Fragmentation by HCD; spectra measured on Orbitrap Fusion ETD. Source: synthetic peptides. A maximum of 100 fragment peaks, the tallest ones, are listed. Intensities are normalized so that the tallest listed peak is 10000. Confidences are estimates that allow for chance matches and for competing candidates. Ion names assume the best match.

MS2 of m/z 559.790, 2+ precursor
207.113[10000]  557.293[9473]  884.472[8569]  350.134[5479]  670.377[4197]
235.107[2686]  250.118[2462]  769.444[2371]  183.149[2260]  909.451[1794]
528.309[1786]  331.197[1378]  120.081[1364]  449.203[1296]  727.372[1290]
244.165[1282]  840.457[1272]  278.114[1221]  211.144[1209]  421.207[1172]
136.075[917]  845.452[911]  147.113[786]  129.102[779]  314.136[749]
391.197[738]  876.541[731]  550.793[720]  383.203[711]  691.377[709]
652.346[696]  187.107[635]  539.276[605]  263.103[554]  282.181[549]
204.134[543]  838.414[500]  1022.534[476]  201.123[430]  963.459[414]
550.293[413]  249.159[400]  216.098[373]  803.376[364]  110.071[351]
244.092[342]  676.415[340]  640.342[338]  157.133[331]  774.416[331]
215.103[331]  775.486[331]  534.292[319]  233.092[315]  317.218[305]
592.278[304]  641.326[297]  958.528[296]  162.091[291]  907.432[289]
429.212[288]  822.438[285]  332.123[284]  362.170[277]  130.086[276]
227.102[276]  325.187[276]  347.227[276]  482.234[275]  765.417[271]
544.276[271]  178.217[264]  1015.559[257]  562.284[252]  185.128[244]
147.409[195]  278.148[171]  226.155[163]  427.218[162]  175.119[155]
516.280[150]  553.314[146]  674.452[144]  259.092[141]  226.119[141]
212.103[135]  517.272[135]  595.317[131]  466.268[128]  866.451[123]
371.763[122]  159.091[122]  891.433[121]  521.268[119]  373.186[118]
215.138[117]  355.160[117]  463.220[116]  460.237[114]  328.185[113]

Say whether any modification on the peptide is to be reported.
Nope.

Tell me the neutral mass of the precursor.
With 1.00728 as the proton mass, (m/z − 1.00728) × 2 = 1117.565 Da.

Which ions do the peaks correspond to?
147.113 [y1]; 244.165 [y2]; 331.197 [y3]; 460.237 [y4]; 557.293 [y5]; 670.377 [y6]; 769.444 [y7]; 884.472 [y8]; 235.107 [b2]; 350.134 [b3]; 449.203 [b4]; 562.284 [b5]; 129.102 [y1-18]; 130.086 [y1-17]; 226.155 [y2-18]; 539.276 [y5-18]; 332.123 [b3-18]; 544.276 [b5-18]; 641.326 [b6-18]; 207.113 [a2]; 421.207 [a4]; 534.292 [a5]; 183.149 [internal-LP-28]; 187.107 [internal-DV-28]; 211.144 [internal-LP]; 215.103 [internal-DV]; 227.102 [internal-PE]; 314.136 [internal-PES]; 328.185 [internal-DVL]; 427.218 [internal-LPES]; 120.081 [Imm-F]

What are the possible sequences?
FSDVLPESPK
Estimated confidence: firm